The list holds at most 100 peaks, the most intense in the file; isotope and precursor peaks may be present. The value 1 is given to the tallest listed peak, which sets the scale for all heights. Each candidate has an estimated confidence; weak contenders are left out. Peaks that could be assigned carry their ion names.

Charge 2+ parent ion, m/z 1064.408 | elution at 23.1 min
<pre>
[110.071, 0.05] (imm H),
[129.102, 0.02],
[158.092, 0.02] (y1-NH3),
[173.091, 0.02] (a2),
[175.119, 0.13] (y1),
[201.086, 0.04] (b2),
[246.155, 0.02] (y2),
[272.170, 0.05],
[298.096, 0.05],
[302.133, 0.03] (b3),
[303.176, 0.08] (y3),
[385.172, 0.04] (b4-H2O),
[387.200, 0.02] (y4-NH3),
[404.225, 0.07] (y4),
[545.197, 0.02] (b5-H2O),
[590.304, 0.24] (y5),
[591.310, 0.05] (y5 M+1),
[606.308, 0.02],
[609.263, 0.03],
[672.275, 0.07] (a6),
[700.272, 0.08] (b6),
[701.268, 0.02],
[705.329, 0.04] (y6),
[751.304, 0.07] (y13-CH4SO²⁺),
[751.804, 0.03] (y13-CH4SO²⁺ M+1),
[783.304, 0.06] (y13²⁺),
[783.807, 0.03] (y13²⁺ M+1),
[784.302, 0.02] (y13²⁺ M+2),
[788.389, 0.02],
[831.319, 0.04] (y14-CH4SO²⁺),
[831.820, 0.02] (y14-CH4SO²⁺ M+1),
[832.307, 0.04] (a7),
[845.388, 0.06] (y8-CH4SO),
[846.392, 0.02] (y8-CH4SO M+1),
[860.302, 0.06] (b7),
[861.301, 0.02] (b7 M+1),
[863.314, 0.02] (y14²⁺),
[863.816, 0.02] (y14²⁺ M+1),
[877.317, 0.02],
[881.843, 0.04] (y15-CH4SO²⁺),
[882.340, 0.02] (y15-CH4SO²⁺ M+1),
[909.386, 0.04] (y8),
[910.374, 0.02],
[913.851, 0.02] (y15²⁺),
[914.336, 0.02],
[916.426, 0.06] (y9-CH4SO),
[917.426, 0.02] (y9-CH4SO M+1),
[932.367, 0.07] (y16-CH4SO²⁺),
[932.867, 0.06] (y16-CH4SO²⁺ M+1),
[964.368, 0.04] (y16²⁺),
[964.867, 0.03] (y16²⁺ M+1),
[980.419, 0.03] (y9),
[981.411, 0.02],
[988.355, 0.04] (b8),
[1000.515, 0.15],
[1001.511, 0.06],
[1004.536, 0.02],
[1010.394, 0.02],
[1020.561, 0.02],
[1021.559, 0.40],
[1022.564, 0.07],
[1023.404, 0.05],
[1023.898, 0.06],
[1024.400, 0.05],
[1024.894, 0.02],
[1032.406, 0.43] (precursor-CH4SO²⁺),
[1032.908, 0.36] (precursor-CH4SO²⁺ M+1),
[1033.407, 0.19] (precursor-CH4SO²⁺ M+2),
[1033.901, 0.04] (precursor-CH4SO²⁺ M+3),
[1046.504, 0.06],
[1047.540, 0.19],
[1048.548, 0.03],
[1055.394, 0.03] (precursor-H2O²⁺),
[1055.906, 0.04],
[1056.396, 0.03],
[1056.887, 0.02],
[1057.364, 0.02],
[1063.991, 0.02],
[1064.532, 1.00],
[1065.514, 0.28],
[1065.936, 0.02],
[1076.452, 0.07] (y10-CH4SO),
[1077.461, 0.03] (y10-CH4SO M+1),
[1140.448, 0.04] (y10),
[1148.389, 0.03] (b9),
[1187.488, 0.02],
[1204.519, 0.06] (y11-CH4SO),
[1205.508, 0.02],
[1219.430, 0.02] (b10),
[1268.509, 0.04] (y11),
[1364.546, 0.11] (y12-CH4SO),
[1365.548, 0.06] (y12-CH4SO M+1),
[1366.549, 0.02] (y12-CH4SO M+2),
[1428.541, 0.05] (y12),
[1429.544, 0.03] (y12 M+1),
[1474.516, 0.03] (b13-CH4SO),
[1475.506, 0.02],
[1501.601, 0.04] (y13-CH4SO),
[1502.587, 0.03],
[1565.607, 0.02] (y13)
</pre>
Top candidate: AETTC[Carbamidomethyl]HC[Carbamidomethyl]QC[Carbamidomethyl]AGM[Oxidation]DWTGAR 99%
Modified residues: carbamidomethylation on C5, carbamidomethylation on C7, carbamidomethylation on C9 and oxidation on M12 | Molecular formula: C82H126N28O31S4 | Monoisotopic mass: 2126.8027 Da | Matched intensity: 56% | Bonds covered: 15 of 17 | Protein's organism: Homo sapiens | Observed mass: 2126.801 Da

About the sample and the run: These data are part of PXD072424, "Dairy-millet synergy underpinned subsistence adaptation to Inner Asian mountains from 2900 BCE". The specimen is from Homo sapiens. Recorded for this sample: material: dental calculus; extract: EDTA demineralization, FASP tryptic digest. Proteolytic enzyme: trypsin. MS/MS acquired on Q Exactive HF.